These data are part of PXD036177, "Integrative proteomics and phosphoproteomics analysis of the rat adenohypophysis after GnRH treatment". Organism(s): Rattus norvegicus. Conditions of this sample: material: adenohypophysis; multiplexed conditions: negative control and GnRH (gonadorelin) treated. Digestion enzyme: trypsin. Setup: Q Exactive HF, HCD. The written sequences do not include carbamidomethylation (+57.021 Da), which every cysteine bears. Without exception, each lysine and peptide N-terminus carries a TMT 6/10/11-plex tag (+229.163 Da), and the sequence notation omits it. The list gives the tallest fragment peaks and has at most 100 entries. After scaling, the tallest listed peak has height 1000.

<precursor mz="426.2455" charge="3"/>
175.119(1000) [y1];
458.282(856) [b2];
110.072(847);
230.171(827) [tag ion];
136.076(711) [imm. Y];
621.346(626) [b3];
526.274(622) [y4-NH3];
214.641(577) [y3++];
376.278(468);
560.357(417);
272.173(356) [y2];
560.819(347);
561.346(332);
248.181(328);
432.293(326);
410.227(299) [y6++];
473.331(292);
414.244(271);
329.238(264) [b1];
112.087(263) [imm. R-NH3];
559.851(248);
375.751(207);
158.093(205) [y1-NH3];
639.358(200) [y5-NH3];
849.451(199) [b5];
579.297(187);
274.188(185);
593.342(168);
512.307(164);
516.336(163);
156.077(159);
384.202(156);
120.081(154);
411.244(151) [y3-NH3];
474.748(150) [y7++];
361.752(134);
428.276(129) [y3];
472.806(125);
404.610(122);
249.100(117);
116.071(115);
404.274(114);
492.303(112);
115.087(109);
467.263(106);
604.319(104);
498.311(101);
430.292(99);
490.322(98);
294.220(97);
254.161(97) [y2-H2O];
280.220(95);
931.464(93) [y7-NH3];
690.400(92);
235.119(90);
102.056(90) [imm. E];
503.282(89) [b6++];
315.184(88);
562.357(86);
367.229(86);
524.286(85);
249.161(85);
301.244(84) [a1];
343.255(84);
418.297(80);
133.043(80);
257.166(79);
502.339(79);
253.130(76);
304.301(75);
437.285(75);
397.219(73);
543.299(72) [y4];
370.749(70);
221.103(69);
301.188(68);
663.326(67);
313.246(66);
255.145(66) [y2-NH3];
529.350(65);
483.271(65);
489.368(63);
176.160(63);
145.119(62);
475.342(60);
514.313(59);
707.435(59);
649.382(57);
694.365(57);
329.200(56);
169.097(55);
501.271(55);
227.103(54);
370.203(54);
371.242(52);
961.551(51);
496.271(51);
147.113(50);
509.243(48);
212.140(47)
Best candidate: VEYIDRPR
Confidence: 99%
PTMs: only the fixed ones
Molecular formula: C54[13C]4H94N15[15N]O16
Monoisotopic mass: 1275.7138 Da
Error: +0.7 ppm
Matched intensity: 45%
Stretches of unproven order: none